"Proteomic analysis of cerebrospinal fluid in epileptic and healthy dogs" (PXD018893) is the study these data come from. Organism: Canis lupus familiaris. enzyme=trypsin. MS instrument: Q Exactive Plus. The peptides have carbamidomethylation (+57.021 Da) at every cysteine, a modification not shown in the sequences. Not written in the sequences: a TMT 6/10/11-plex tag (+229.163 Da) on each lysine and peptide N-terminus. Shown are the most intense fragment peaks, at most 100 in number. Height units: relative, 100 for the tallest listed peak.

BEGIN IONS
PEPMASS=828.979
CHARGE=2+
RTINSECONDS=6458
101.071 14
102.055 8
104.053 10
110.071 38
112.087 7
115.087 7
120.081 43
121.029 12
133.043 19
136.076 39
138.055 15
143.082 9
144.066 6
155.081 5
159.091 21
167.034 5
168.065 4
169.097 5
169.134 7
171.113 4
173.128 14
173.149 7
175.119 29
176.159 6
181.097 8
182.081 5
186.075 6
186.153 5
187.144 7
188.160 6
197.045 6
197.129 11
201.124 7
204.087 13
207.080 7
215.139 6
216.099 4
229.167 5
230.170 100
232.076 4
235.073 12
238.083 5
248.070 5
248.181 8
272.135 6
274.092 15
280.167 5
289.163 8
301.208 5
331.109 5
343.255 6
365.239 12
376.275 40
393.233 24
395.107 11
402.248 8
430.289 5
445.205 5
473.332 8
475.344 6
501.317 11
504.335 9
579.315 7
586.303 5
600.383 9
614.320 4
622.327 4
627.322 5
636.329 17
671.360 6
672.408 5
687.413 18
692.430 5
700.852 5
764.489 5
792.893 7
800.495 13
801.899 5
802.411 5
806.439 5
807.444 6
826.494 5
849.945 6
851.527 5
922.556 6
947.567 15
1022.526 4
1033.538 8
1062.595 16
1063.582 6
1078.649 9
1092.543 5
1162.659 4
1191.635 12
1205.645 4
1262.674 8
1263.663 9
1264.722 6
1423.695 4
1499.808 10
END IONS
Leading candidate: YWGVASFLQK
Assignment confidence: confident
Could also be: none
Mods: only the fixed ones
Formula: C75[13C]8H123N15[15N]2O18
Calculated monoisotopic mass: 1655.9441 Da
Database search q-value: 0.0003
Order taken from the database: F7-L8
Peak annotations:
- 101.071: imm Q
- 120.081: imm F
- 136.076: imm Y
- 159.091: imm W
- 230.170: tag ion
- 365.239: a(1)
- 376.275: y(1)
- 393.233: b(1)
- 504.335: y(2)
- 579.315: b(2)
- 600.383: y(3)-NH3
- 636.329: b(3)
- 764.489: y(4)
- 806.439: b(5)
- 851.527: y(5)
- 922.556: y(6)
- 1022.526: b(7)-H2O
- 1078.649: y(8)
- 1263.663: b(9)-H2O
- 1264.722: y(9)